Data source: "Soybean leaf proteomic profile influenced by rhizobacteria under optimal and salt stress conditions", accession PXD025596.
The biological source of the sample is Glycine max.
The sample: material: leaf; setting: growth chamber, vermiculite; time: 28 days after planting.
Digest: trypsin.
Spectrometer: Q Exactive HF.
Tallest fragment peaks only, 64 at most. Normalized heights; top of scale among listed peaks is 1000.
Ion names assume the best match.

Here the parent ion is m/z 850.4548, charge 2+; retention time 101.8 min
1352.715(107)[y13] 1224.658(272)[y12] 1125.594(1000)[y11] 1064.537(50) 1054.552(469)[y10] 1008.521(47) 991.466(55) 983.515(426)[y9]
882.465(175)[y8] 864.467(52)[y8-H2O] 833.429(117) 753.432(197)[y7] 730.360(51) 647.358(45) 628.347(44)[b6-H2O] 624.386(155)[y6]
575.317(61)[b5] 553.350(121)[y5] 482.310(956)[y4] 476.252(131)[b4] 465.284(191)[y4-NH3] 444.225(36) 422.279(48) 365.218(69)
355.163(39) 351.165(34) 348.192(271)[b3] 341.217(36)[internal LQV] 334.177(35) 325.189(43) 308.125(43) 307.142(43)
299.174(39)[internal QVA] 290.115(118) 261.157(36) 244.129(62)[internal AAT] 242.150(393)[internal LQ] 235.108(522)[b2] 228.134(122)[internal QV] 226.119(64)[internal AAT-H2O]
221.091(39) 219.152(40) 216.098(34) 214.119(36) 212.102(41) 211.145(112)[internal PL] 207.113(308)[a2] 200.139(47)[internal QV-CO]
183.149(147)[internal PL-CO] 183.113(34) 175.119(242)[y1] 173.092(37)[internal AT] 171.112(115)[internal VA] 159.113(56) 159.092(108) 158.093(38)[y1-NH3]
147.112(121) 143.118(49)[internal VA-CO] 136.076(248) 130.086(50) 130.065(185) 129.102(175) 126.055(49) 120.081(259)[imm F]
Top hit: SFLQVAATEEAAPPLR, 99%
Molecular formula: C76H122N20O24
Precursor mass error: +0.6 ppm
Cleavages seen: 12 of 15
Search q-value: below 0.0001
Precursor neutral mass: 1698.895 Da
Stretches of unproven order: S1-F2, P13-L15